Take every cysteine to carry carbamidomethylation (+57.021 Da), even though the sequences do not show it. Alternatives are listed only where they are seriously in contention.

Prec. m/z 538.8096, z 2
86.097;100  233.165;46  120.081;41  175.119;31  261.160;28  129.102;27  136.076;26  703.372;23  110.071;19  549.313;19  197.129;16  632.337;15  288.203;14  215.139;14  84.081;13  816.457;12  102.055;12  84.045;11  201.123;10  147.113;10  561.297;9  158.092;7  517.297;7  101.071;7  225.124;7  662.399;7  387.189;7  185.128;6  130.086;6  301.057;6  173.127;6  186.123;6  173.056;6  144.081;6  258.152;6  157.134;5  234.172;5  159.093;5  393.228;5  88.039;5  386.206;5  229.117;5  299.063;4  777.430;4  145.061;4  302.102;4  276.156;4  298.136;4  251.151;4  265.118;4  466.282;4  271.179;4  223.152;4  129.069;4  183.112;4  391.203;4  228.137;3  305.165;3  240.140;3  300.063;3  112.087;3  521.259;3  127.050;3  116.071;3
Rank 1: IFIAAGSEIR
Confidence: very strong
PTMs: none | Mass error: +1.9 ppm | Intensity explained: 54% | Cleavages seen: 6 of 9 | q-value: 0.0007 | Protein: BBSome complex member BBS7 (Bbs7, Q8K2G4) | Protein's organism: Mus musculus | Precursor neutral mass: 1075.605 Da
Peaks accounted for: 84.05 (Imm-E-H2O), 86.10 (Imm-L/I), 102.06 (Imm-E), 112.09 (Imm-R-NH3), 120.08 (Imm-F), 127.05 (internal-GS-H2O), 145.06 (internal-GS), 157.13 (internal-IA-CO), 158.09 (y1-NH3), 175.12 (y1), 185.13 (internal-IA), 233.17 (a2), 261.16 (b2), 271.18 (y2-NH3), 288.20 (y2), 387.19 (internal-GSEI), 561.30 (y5), 632.34 (y6), 703.37 (y7), 816.46 (y8)

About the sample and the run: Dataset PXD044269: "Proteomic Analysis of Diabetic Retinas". Derived from Mus musculus. The sample: strain: C57BL/6J; material: retina; extract: global proteome (no glycan enrichment). Proteolysis: trypsin. Mass spectrometer: LTQ Orbitrap Velos. Fragmentation method: HCD.